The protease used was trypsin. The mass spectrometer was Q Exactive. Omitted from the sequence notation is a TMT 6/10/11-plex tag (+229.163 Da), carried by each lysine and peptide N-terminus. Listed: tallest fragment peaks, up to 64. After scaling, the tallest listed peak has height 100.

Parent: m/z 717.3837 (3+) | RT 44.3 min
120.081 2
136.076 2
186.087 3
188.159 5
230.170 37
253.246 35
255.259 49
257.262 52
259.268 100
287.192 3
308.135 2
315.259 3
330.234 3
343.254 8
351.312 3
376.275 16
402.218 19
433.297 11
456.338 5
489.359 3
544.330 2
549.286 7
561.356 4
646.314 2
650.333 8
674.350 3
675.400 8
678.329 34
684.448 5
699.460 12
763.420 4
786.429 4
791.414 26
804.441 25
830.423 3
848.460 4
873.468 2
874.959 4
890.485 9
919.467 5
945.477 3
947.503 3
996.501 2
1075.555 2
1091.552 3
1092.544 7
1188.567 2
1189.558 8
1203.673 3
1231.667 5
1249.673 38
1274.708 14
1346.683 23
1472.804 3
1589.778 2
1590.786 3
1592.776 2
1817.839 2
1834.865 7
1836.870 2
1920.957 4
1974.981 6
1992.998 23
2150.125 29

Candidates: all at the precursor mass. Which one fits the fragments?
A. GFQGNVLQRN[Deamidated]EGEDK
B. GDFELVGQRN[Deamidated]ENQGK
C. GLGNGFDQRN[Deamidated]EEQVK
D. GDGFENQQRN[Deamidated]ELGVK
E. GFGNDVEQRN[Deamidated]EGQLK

Candidate B, GDFELVGQRN[Deamidated]ENQGK.

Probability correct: 0.99
Ions assigned:
F immonium: 120.081
intact tag: 230.170
b1: 287.192
y1: 376.275
b2: 402.218
y2: 433.297
y3-NH3: 544.330
b3: 549.286
y3: 561.356
a4: 650.333
y4: 675.400
b4: 678.329
a5: 763.420
y5-H2O: 786.429
b5: 791.414
y5: 804.441
y13++: 874.959
b6: 890.485
y6: 919.467
b7: 947.503
b8: 1075.555
a9: 1203.673
b9: 1231.667
b10: 1346.683
y11: 1472.804
b12: 1589.778
b12 iso1: 1590.786
precursor: 2150.125